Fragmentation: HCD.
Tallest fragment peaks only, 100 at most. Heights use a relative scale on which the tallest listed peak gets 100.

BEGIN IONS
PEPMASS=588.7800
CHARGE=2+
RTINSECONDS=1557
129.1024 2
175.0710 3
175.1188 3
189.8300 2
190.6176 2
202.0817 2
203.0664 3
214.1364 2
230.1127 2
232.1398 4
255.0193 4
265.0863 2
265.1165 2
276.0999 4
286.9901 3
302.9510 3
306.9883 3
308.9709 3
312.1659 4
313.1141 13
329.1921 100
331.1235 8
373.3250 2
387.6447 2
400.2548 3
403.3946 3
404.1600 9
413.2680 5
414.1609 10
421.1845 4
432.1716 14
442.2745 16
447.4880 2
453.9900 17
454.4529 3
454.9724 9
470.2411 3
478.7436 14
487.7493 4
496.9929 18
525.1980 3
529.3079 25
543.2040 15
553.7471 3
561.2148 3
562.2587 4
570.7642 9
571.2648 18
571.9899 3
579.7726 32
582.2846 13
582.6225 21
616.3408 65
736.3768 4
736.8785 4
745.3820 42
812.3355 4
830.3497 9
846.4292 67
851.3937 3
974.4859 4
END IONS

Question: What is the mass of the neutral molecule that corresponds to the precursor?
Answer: Mass (neutral) 1175.545 Da, computed as (m/z − 1.00728) × 2.

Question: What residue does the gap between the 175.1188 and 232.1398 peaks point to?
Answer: Difference 57.0210, in line with glycine (G) (residue mass 57.0215).

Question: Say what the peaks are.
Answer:
- 175.0710: a2
- 175.1188: y1
- 203.0664: b2
- 230.1127: internal QT
- 232.1398: y2
- 312.1659: y3-NH3
- 313.1141: b3-H2O
- 329.1921: y3
- 331.1235: b3
- 414.1609: b4-H2O
- 432.1716: b4
- 442.2745: y4
- 478.7436: y9-H2O++
- 487.7493: y9++
- 529.3079: y5
- 543.2040: b5-H2O
- 561.2148: b5
- 579.7726: precursor-H2O++
- 616.3408: y6
- 745.3820: y7
- 830.3497: b8-H2O
- 846.4292: y8
- 974.4859: y9

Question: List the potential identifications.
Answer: N(deam)SQTESSLPGR (0.90)

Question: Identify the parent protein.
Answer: C-Jun-amino-terminal kinase-interacting protein 3 (MAPK8IP3, Q9UPT6), residues 190 to 200.

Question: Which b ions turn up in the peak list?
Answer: b2, b3, b4 and b5.

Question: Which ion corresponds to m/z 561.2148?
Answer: mz=561.2148; ion=b5; description=the first 5 residues (NSQTE), charge 1+